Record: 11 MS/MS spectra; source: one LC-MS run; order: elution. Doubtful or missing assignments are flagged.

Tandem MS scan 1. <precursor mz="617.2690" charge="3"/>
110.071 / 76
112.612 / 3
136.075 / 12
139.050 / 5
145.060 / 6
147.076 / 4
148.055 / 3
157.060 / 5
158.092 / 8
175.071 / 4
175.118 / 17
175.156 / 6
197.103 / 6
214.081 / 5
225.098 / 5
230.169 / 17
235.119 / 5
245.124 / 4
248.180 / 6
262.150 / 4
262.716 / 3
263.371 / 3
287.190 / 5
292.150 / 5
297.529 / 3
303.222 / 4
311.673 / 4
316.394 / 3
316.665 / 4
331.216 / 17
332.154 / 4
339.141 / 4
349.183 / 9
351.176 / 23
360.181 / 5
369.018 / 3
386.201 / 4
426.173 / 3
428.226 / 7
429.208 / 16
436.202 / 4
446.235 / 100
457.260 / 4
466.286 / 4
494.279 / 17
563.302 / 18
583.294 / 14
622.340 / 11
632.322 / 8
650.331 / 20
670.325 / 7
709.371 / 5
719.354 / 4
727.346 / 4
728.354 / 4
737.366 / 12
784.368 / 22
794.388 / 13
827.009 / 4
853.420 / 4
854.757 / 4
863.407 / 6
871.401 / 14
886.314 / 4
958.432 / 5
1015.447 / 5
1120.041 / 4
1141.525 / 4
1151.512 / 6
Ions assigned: {"y1 +R": 175.118, "y2 +S": 262.150, "y3 +S": 349.183, "y4 +P": 446.235, "y5 +H": 583.294, "y5++": 292.150, "y6 +S": 670.325, "y7 +G": 727.346, "y8 +G": 784.368, "y9 +S": 871.401, "y9++": 436.202, "y10 +S": 958.432, "y11 +G": 1015.447, "b1 +(+229.16)-T": 331.216, "b2 +Y": 494.279, "y1-NH3": 158.092, "y2-NH3": 245.124, "y3-NH3": 332.154, "y4-H2O": 428.226, "y4-NH3": 429.208, "b3-H3PO4": 563.302, "b4-H3PO4": 650.331, "b5-H3PO4": 737.366, "b6-H3PO4": 794.388, "a1": 303.222, "a2": 466.286, "int. SG": 145.060, "int. SS-CO": 147.076, "int. SS-H2O": 157.060, "int. SS": 175.071, "int. SH-CO": 197.103, "int. SH": 225.098, "int. HP": 235.119, "int. GGSH": 339.141, "immonium H": 110.071, "immonium Y": 136.075, "cleaved tag": 230.169}
Best candidate: (+229.16)-TYS(+79.97)SSGSSGGSHPSSR
Posterior probability: 0.75
Next best: (+229.16)-TYSS(+79.97)SGSSGGSHPSSR (0.15); (+229.16)-TYSSS(+79.97)GSSGGSHPSSR (0.10)
Positional isomers that this scan does not fully resolve.
From protein: Abl interactor 2 (ABI2, Q9NYB9)

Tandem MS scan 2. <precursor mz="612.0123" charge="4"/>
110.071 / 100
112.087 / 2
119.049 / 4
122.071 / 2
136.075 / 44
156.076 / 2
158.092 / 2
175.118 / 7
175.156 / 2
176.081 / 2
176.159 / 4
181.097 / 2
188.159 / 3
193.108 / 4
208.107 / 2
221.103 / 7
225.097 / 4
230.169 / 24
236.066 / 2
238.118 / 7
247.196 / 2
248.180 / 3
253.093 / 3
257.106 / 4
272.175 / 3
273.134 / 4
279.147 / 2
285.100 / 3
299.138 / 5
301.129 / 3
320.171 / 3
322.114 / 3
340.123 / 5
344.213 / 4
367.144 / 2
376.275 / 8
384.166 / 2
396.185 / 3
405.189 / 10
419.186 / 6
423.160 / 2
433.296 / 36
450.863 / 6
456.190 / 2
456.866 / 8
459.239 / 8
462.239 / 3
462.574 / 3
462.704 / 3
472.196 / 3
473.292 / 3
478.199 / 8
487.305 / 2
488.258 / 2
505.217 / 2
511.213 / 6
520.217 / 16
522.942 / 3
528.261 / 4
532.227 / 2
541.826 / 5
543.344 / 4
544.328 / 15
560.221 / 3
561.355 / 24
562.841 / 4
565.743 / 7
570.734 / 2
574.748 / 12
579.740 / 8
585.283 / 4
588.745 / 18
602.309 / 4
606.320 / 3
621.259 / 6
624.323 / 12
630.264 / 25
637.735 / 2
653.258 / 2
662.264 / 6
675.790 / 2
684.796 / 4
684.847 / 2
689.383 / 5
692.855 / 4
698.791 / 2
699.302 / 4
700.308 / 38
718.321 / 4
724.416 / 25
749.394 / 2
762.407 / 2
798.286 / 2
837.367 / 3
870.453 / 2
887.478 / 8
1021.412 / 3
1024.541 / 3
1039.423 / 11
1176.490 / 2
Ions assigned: {"y1 +K(+229.16)": 376.275, "y2 +G": 433.296, "y3 +Q": 561.355, "y4 +Y": 724.416, "y5 +Y": 887.478, "y6 +H": 1024.541, "b1 +(+229.16)-N": 344.213, "b2 +D": 459.239, "b5 +S(+79.97)GD": 798.286, "b9++": 637.735, "y3-H2O": 543.344, "y3-NH3": 544.328, "y5-NH3": 870.453, "b3-H3PO4": 528.261, "b4-H3PO4": 585.283, "b5-H3PO4": 700.308, "b6-H3PO4": 837.367, "b6-H3PO4++": 419.186, "b7-H3PO4++": 462.704, "b8-H3PO4": 1039.423, "b8-H3PO4++": 520.217, "b9-H3PO4": 1176.490, "b9-H3PO4++": 588.745, "b10-H3PO4++": 662.264, "int. HS": 225.097, "int. DH": 253.093, "int. HM(+15.99)-CO": 257.106, "int. HY-CO": 273.134, "int. HM(+15.99)": 285.100, "int. HY": 301.129, "int. DHS-H2O": 322.114, "int. DHS": 340.123, "immonium H": 110.071, "immonium Y": 136.075, "cleaved tag": 230.169}
Best candidate: (+229.16)-NDS(+79.97)GDHSDHM(+15.99)HYYQGK(+229.16)
Posterior probability: 0.99
Molecular formula: C94[13C]8H148N27[15N]2O37PS
Calculated mass: 2444.0258 Da
Precursor mass error: -2.3 ppm
Bonds covered: 10 of 15
From protein: RNA-binding protein 6 (RBM6, P78332)

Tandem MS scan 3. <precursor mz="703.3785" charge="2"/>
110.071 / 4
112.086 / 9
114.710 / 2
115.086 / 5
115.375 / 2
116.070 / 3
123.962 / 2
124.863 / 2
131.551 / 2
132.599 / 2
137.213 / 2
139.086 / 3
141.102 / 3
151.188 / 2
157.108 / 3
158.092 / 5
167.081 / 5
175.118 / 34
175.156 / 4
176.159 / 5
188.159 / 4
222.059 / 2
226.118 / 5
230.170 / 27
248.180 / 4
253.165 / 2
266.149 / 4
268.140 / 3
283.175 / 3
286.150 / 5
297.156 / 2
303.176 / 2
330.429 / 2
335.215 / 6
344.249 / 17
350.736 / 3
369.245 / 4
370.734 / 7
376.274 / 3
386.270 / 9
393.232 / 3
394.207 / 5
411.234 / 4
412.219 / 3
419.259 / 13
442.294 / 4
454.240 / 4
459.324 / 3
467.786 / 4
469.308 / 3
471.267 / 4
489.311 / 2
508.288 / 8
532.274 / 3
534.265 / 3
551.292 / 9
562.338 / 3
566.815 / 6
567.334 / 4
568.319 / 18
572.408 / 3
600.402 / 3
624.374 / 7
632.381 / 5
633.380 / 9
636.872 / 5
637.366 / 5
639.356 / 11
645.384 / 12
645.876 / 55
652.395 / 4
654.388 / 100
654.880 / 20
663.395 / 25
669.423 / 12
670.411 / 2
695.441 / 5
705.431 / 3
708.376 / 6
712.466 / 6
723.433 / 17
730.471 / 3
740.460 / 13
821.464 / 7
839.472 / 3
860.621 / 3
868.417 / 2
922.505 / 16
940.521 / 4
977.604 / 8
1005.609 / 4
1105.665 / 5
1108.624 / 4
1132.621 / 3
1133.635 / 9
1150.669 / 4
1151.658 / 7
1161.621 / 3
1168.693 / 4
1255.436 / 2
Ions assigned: {"y1 +R": 175.118, "y2 +Q": 303.176, "y4 +PA": 471.267, "y5 +P": 568.319, "y6 +A": 639.356, "b1 +(+229.16)-R": 386.270, "b3 +TL": 600.402, "y1-H2O": 157.108, "y1-NH3": 158.092, "y2-NH3": 286.150, "y4-NH3": 454.240, "y5-NH3": 551.292, "y7-H3PO4": 708.376, "y8-H3PO4": 821.464, "y8-H3PO4++": 411.234, "y9-H3PO4": 922.505, "b2-H2O": 469.308, "b4-H3PO4": 669.423, "b5-H3PO4": 740.460, "b5-H3PO4++": 370.734, "b6-H3PO4++": 419.259, "b7-H3PO4++": 467.786, "b8-H3PO4": 1005.609, "b9-H3PO4++": 567.334, "a2": 459.324, "a3": 572.408, "prec-H3PO4++": 654.388, "int. APP": 266.149, "int. PAQ": 297.156, "int. PPAQ": 394.207, "immonium R-NH3": 112.086, "cleaved tag": 230.170}
Best candidate: (+229.16)-RTLS(+79.97)APPAQR
Posterior probability: 0.99
Molecular formula: C54[13C]4H102N18[15N]O19P
Calculated mass: 1404.7442 Da
Precursor mass error: -1.2 ppm
Bonds covered: 7 of 9
From protein: Prickle planar cell polarity protein 3 (PRICKLE3, O43900)

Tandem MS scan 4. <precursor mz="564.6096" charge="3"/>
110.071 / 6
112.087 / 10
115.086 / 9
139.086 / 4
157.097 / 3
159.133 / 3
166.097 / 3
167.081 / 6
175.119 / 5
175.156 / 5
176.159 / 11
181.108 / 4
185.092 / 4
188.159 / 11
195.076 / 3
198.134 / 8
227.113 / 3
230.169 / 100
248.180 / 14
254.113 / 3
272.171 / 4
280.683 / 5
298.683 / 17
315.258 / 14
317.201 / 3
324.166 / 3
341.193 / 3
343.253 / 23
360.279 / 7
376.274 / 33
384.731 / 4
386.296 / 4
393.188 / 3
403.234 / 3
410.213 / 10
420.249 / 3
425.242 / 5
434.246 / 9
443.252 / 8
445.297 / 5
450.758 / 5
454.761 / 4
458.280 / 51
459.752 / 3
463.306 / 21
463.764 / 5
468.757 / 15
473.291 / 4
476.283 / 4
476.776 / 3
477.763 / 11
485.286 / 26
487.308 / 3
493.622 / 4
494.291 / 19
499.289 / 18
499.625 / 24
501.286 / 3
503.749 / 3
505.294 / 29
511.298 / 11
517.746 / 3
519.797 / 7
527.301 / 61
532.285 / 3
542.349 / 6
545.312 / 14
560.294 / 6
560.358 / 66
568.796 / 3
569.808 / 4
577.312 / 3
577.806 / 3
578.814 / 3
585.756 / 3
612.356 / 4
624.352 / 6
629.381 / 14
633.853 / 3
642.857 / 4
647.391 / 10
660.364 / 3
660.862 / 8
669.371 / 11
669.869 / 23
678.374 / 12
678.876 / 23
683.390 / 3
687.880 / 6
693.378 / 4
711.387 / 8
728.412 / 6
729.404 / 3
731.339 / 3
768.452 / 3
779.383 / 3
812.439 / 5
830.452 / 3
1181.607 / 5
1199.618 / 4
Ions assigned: {"y1 +K(+229.16)": 376.274, "y2 +S": 463.306, "y3 +P": 560.358, "y3++": 280.683, "b1 +(+229.16)-L": 343.253, "b2 +D": 458.280, "y2-H2O": 445.297, "y3-H2O": 542.349, "y3-NH3++": 272.171, "y4-H3PO4": 629.381, "y7-H3PO4++": 485.286, "b3-H3PO4": 527.301, "b4-H3PO4": 624.352, "b5-H3PO4": 711.387, "b6-H3PO4++": 434.246, "b7-H3PO4++": 517.746, "a1": 315.258, "int. PSR": 341.193, "immonium R-NH3": 112.087, "cleaved tag": 230.169}
Best candidate: (+229.16)-LDS(+79.97)PSRS(+79.97)PSK(+229.16)
Posterior probability: 0.85
Next best: (+229.16)-LDSPS(+79.97)RS(+79.97)PSK(+229.16) (0.10)
Positional isomers that this scan does not fully resolve.
Molecular formula: C60[13C]8H118N16[15N]2O27P2
Calculated mass: 1690.8098 Da
Precursor mass error: -1.7 ppm
Bonds covered: 5 of 9
From protein: Phospholipid transfer protein C2CD2L (C2CD2L, O14523)

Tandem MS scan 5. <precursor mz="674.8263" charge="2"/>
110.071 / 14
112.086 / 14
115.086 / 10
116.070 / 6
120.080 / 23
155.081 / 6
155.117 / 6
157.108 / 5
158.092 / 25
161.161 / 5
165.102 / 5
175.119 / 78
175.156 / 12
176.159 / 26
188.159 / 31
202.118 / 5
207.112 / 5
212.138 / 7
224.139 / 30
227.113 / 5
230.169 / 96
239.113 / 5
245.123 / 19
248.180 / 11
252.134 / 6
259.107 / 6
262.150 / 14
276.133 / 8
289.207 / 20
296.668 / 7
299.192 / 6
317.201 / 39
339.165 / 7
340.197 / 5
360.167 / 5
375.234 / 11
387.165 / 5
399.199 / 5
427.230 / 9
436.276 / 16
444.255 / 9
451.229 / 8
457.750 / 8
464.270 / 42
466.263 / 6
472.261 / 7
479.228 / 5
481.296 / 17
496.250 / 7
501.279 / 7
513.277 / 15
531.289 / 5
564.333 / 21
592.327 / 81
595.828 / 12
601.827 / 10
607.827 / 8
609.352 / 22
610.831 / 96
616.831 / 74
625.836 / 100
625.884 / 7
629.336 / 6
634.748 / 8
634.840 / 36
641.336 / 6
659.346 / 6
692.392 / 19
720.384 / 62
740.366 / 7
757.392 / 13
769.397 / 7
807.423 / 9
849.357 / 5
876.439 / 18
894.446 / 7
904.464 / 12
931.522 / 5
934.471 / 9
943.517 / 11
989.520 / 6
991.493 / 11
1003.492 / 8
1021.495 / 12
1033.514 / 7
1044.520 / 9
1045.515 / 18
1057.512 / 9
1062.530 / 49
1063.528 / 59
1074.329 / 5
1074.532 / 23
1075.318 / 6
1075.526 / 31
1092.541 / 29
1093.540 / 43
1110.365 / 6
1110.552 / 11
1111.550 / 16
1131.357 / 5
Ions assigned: {"y1 +R": 175.119, "y2 +S": 262.150, "y3 +L": 375.234, "b1 +(+229.16)-S": 317.201, "b2 +F": 464.270, "b3 +Q": 592.327, "b4 +Q": 720.384, "b5 +S": 807.423, "y1-H2O": 157.108, "y1-NH3": 158.092, "y2-NH3": 245.123, "y4-H3PO4": 444.255, "y5-H3PO4": 531.289, "y6-H3PO4": 659.346, "y8-H3PO4": 934.471, "b6-H3PO4": 876.439, "b7-H3PO4": 989.520, "a1": 289.207, "a2": 436.276, "a3": 564.333, "a4": 692.392, "prec-H3PO4++": 625.836, "immonium R-NH3": 112.086, "immonium F": 120.080, "cleaved tag": 230.169}
Best candidate: (+229.16)-SFQQSS(+79.97)LSR
Posterior probability: 0.98
Molecular formula: C51[13C]4H91N15[15N]O21P
Calculated mass: 1347.6387 Da
Precursor mass error: -0.5 ppm
Bonds covered: 8 of 8
From protein: Matrin-3 (MATR3, P43243)

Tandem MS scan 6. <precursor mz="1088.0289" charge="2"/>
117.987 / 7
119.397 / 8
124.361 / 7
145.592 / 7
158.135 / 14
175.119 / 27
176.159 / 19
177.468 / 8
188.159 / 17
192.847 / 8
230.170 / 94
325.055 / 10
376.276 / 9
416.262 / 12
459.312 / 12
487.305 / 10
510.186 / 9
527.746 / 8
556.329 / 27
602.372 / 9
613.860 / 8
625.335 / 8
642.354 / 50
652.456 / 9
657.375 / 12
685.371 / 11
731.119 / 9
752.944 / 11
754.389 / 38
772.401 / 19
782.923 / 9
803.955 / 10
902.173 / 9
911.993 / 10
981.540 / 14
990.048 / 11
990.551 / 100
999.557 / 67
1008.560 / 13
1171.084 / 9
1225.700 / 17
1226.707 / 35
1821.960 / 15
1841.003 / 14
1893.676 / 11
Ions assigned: {"y1 +R": 175.119, "y3 +QL": 416.262, "y5 +PE": 642.354, "y8 +PK(+229.16)E": 1225.700, "b2 +(+42.01)-SK(+229.16)": 487.305, "y5-NH3": 625.335, "b3-H3PO4": 556.329, "b4-H3PO4": 685.371, "a2": 459.312, "cleaved tag": 230.170}
Best candidate: (+42.01)-SK(+229.16)S(+79.97)ES(+79.97)PK(+229.16)EPEQLR
Posterior probability: 0.95
Molecular formula: C81[13C]8H151N21[15N]2O35P2
Calculated mass: 2174.0427 Da
Precursor mass error: +0.2 ppm
Bonds covered: 5 of 12

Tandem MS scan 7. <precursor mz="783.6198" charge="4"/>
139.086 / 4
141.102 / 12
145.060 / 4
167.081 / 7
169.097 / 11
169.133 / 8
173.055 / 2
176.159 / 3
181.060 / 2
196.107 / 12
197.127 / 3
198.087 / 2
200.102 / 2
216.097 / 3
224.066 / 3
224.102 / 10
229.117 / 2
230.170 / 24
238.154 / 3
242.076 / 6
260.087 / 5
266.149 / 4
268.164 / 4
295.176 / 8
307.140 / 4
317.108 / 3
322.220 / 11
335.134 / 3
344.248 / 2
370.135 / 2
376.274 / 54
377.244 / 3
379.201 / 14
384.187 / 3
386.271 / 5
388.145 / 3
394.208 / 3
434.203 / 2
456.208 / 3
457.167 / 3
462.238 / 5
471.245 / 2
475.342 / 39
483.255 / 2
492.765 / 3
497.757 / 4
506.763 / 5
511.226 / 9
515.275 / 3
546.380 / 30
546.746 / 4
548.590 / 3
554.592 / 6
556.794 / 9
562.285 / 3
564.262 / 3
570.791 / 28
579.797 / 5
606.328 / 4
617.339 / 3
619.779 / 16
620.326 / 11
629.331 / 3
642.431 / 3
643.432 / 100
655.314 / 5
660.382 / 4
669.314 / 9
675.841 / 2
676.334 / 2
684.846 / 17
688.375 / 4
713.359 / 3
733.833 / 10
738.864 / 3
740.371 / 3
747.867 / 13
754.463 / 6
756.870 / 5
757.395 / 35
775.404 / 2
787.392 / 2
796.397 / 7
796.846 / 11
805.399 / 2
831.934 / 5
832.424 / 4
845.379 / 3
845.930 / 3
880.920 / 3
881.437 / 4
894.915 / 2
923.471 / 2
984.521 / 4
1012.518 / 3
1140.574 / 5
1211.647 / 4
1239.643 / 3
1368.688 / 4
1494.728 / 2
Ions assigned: {"y1 +K(+229.16)": 376.274, "y2 +V": 475.342, "y3 +A": 546.380, "y4 +P": 643.432, "y4++": 322.220, "b1 +(+229.16)-R": 386.271, "b3 +AC(+57.02)": 617.339, "b4 +A": 688.375, "b9++": 619.779, "b10++ +V": 669.314, "b11++ +E": 733.833, "y5-NH3": 754.463, "b5-H3PO4": 757.395, "b5-H3PO4++": 379.201, "b7-H3PO4++": 471.245, "b7-H2O++": 511.226, "b8-H3PO4": 1012.518, "b8-H3PO4++": 506.763, "b8-H2O++": 546.746, "b9-H3PO4": 1140.574, "b9-H3PO4++": 570.791, "b10-H3PO4": 1239.643, "b10-H3PO4++": 620.326, "b11-H3PO4": 1368.688, "b11-H3PO4++": 684.846, "b12-H3PO4++": 713.359, "b14-H3PO4++": 845.379, "b15-H3PO4++": 894.915, "a4": 660.382, "int. PA-CO": 141.102, "int. GS": 145.060, "int. PA": 169.097, "int. PV-CO": 169.133, "int. DG": 173.055, "int. PV": 197.127, "int. SQ-H2O": 198.087, "int. AQ": 200.102, "int. SQ": 216.097, "int. VE": 229.117, "int. GSD-H2O": 242.076, "int. GSD": 260.087, "int. PVA": 268.164, "int. GSDG": 317.108, "int. PSAQ": 384.187, "int. DGSQ": 388.145, "int. PSAQV": 483.255, "cleaved tag": 230.170}
Best candidate: (+229.16)-RAC(+57.02)AS(+79.97)PSAQVEGS(+79.97)PVAGSDGSQPAVK(+229.16)
Posterior probability: 0.70
Next best: (+229.16)-RAC(+57.02)AS(+79.97)PSAQVEGSPVAGS(+79.97)DGSQPAVK(+229.16) (0.20); (+229.16)-RAC(+57.02)AS(+79.97)PSAQVEGSPVAGSDGS(+79.97)QPAVK(+229.16) (0.05)
Positional isomers that this scan does not fully resolve.
From protein: Leucine-rich repeat and WD repeat-containing protein 1 (LRWD1, Q9UFC0)

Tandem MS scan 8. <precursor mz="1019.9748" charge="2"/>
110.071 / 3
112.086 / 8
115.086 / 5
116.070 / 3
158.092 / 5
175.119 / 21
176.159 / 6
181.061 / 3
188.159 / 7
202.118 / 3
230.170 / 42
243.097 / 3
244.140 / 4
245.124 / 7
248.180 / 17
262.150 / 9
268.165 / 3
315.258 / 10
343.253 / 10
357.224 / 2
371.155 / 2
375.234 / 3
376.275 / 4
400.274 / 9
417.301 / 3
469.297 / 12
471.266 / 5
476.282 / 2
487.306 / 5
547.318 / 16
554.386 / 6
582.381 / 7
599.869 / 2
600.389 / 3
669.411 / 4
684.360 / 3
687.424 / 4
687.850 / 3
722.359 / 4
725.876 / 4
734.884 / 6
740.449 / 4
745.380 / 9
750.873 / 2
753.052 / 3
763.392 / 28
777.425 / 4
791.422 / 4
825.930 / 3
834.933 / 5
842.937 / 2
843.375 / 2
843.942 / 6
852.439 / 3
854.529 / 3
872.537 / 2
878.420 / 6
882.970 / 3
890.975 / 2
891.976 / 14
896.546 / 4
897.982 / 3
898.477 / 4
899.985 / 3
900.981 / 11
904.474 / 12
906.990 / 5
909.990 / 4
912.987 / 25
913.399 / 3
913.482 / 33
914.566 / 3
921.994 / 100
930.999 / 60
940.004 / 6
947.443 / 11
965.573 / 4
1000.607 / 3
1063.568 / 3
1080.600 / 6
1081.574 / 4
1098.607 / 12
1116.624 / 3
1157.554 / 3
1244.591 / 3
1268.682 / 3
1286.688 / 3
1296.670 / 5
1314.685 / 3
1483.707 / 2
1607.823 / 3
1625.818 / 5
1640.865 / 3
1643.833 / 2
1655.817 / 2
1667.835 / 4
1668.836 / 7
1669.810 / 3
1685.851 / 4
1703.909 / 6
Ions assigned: {"y1 +R": 175.119, "y2 +S": 262.150, "y3 +I": 375.234, "y4 +T": 476.282, "y5 +A": 547.318, "y7 +SE": 763.392, "y8 +D": 878.420, "b1 +(+229.16)-L": 343.253, "b2 +G": 400.274, "b3 +S": 487.306, "b4 +L": 600.389, "y1-NH3": 158.092, "y2-H2O": 244.140, "y2-NH3": 245.124, "y3-H2O": 357.224, "y7-H2O": 745.380, "y9-H3PO4": 947.443, "b3-H2O": 469.297, "b4-H2O": 582.381, "b5-H3PO4": 669.411, "b6-H3PO4": 740.449, "b7-H3PO4": 896.546, "a1": 315.258, "immonium R-NH3": 112.086, "cleaved tag": 230.170}
Best candidate: (+229.16)-LGSLS(+79.97)ARS(+79.97)DSEATISR
Posterior probability: 0.65
Next best: (+229.16)-LGSLS(+79.97)ARSDS(+79.97)EATISR (0.15); (+229.16)-LGS(+79.97)LSARS(+79.97)DSEATISR (0.05); (+229.16)-LGSLSARS(+79.97)DS(+79.97)EATISR (0.05)
Positional isomers that this scan does not fully resolve.
From protein: Centrosomal protein of 170 kDa (CEP170, Q5SW79)

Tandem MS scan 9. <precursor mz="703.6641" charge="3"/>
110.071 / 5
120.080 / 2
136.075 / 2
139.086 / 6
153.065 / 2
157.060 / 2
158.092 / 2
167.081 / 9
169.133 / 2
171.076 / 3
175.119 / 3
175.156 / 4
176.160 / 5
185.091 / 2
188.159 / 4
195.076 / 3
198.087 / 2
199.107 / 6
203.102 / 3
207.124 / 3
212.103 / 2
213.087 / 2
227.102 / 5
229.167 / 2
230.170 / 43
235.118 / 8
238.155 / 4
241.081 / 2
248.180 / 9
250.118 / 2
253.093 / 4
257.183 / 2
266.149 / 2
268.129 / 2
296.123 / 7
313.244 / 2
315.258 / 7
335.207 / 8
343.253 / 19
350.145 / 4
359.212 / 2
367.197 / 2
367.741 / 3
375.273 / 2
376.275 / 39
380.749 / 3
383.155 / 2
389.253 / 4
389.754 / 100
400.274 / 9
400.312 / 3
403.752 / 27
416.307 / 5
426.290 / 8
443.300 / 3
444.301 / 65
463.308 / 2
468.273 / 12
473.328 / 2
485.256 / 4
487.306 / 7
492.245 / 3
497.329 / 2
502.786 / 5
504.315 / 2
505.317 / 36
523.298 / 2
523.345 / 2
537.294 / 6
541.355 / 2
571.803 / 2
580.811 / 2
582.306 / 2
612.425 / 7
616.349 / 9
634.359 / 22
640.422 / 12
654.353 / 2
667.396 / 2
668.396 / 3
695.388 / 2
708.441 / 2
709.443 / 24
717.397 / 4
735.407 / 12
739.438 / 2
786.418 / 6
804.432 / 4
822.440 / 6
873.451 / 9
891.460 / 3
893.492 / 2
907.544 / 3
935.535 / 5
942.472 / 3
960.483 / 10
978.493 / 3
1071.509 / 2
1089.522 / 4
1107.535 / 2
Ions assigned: {"y1 +K(+229.16)": 376.275, "y2 +E": 505.317, "y3 +E": 634.359, "y4 +T": 735.407, "y5 +S": 822.440, "b1 +(+229.16)-L": 343.253, "b2 +T": 444.301, "b3 +P": 541.355, "b4 +V": 640.422, "y2-H2O": 487.306, "y3-H2O": 616.349, "y4-H2O": 717.397, "y5-H2O": 804.432, "y6-H3PO4": 891.460, "y7-H3PO4": 978.493, "y8-H3PO4": 1107.535, "b2-H2O": 426.290, "b3-H2O": 523.345, "b5-H3PO4": 709.443, "b7-H3PO4": 935.535, "a1": 315.258, "a2": 416.307, "a4": 612.425, "cleaved tag": 230.170}
Best candidate: (+229.16)-LTPVS(+79.97)PESS(+79.97)STEEK(+229.16)
Posterior probability: 0.60
Next best: (+229.16)-LTPVS(+79.97)PES(+79.97)SSTEEK(+229.16) (0.35)
Positional isomers that this scan does not fully resolve.
From protein: Sequestosome-1 (SQSTM1, Q13501)

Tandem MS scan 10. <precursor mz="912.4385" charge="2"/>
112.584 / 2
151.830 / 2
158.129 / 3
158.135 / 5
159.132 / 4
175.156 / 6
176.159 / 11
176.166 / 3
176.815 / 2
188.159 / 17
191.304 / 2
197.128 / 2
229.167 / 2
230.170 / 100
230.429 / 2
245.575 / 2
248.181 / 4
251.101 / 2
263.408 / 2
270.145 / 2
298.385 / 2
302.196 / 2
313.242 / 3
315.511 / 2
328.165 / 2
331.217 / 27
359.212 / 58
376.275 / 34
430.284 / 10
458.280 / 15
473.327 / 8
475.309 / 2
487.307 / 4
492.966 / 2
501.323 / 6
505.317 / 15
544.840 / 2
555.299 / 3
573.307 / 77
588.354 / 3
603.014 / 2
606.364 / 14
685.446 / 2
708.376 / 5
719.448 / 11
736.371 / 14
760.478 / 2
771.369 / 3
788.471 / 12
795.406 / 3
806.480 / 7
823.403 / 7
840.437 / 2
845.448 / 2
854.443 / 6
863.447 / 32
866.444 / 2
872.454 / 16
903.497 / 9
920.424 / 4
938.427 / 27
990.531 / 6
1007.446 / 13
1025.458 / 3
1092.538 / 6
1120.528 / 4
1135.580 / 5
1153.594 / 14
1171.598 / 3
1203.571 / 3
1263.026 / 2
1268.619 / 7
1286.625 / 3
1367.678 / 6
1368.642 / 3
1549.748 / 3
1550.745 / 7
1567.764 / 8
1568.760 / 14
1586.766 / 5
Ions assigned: {"y1 +K(+229.16)": 376.275, "y2 +E": 505.317, "y3 +T": 606.364, "y4 +L": 719.448, "b1 +(+229.16)-E": 359.212, "b2 +V": 458.280, "b3 +D": 573.307, "b4 +Y": 736.371, "b5 +S": 823.403, "b6 +D": 938.427, "y2-H2O": 487.307, "y3-H2O": 588.354, "y5-H3PO4": 788.471, "y6-H3PO4": 903.497, "y7-H3PO4": 990.531, "y8-H3PO4": 1153.594, "y9-H3PO4": 1268.619, "y10-H3PO4": 1367.678, "b3-H2O": 555.299, "b6-H2O": 920.424, "b7-H3PO4": 1007.446, "b8-H3PO4": 1120.528, "a1": 331.217, "a2": 430.284, "a4": 708.376, "a5": 795.406, "prec-H3PO4++": 863.447, "int. YS": 251.101, "cleaved tag": 230.170}
Best candidate: (+229.16)-EVDYSDS(+79.97)LTEK(+229.16)
Posterior probability: 0.99
Molecular formula: C70[13C]8H125N14[15N]2O31P
Calculated mass: 1822.8643 Da
Precursor mass error: -1.0 ppm
Bonds covered: 10 of 10
From protein: SWI/SNF-related matrix-associated actin-dependent regulator of chromatin subfamily A member 4 (SMARCA4, P51532)

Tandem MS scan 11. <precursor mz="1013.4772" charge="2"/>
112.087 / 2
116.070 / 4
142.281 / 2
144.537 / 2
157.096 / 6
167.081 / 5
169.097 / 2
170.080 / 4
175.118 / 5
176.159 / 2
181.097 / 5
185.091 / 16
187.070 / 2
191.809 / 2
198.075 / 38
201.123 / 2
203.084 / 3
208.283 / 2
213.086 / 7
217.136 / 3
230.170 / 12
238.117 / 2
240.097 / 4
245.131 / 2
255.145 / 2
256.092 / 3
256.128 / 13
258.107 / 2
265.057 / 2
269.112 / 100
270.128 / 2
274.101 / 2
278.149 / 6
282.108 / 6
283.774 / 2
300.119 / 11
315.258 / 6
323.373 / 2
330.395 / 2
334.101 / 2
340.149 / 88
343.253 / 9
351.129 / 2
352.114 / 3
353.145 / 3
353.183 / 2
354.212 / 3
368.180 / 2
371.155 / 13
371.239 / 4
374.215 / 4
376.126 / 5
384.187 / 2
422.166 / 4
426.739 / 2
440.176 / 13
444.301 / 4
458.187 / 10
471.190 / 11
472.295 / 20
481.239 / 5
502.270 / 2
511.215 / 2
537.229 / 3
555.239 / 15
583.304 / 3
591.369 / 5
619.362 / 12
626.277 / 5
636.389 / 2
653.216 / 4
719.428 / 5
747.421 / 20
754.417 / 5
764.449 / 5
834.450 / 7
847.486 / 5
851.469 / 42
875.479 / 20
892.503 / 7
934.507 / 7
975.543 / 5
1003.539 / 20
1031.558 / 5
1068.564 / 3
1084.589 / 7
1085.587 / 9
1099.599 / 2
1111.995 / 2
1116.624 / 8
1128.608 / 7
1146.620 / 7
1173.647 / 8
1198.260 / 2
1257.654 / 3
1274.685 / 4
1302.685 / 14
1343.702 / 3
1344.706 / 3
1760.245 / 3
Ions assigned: {"y1 +P": 116.070, "y6": 653.216, "b1 +(+229.16)-L": 343.253, "b2 +E": 472.295, "b3 +F": 619.362, "b4 +Q": 747.421, "b5 +Q": 875.479, "b6 +Q": 1003.539, "b7 +L": 1116.624, "b8 +G": 1173.647, "b9 +E": 1302.685, "y2-H3PO4": 185.091, "y2-H2O": 265.057, "y3-H3PO4": 256.128, "y4-H3PO4": 371.155, "y5-H3PO4": 458.187, "y6-H3PO4": 555.239, "y7-H3PO4": 626.277, "b7-NH3": 1099.599, "a1": 315.258, "a2": 444.301, "a3": 591.369, "a4": 719.428, "a5": 847.486, "a6": 975.543, "a9": 1274.685, "int. GEA-H2O": 240.097, "int. SDA-H2O": 256.092, "int. GEA": 258.107, "int. SDA": 274.101, "int. PSD-H2O": 282.108, "int. PSD": 300.119, "cleaved tag": 230.170}
Best candidate: (+229.16)-LEFQQQLGEAPSDAS(+79.97)P
Posterior probability: 0.90
Molecular formula: C82[13C]4H134N20[15N]O33P
Calculated mass: 2024.9295 Da
Precursor mass error: +5.1 ppm
Bonds covered: 11 of 15
From protein: Bublin coiled-coil protein (BBLN, Q9BUW7)

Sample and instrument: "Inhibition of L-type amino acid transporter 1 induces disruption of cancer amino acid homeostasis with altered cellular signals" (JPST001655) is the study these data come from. Species of origin: Homo sapiens. Sample details: material: biliary tract cancer cells; strain: KKU-055; time: 30 min; extract: Fe(III)-IMAC phosphopeptide enrichment. Protein digestion was performed with trypsin. The instrument used was Q Exactive.